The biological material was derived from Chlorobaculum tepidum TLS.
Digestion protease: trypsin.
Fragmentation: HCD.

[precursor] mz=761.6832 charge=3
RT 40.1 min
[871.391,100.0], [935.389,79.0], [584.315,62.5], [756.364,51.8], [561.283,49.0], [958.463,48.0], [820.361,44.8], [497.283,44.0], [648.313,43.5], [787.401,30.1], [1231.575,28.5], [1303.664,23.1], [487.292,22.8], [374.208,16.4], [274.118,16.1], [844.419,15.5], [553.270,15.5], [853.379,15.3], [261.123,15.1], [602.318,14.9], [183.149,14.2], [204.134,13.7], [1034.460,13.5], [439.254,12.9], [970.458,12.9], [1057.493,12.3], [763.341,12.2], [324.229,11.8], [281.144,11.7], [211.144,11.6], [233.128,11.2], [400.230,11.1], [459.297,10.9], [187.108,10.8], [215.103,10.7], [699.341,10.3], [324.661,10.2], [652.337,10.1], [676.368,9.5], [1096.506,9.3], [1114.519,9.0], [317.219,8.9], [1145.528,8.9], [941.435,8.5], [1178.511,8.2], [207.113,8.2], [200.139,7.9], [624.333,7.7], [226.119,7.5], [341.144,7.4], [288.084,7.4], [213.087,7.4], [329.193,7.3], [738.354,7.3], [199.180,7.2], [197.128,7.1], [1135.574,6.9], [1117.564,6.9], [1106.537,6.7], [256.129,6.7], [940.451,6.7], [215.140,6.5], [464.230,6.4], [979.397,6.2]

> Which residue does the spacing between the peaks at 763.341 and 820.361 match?
The gap amounts to 57.020; the matching residue is glycine (G) at residue mass 57.021.

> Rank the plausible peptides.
{"YPLIDGQGNFGSVDGDSPAAM(+15.99)R": 0.98}

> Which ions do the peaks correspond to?
871.391 y9-CH4SO, 935.389 y9, 584.315 y6-CH4SO, 756.364 y8-CH4SO, 561.283 y5, 958.463 b9, 820.361 y8, 497.283 y5-CH4SO, 648.313 y6, 787.401 b7, 1231.575 b12-H2O, 487.292 b4, 374.208 b3, 844.419 b8, 261.123 b2, 602.318 b5, 183.149 internal-PL-CO, 1034.460 y10, 439.254 internal-PLID, 970.458 y10-CH4SO, 1057.493 y11-CH4SO, 763.341 y7, 324.229 internal-PLI, 281.144 y5²⁺, 211.144 internal-PL, 233.128 a2, 400.230 y4-CH4SO, 459.297 a4, 187.108 internal-SV, 215.103 internal-VD, 699.341 y7-CH4SO, 324.661 y6²⁺, 1114.519 y12-CH4SO, 1145.528 b11-NH3, 941.435 b9-NH3, 1178.511 y12, 624.333 internal-PLIDGQ, 288.084 internal-DGD, 329.193 y3-CH4SO, 256.129 internal-SPA, 940.451 b9-H2O, 464.230 y4

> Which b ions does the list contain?
b2, b3, b4, b5, b7, b8 and b9.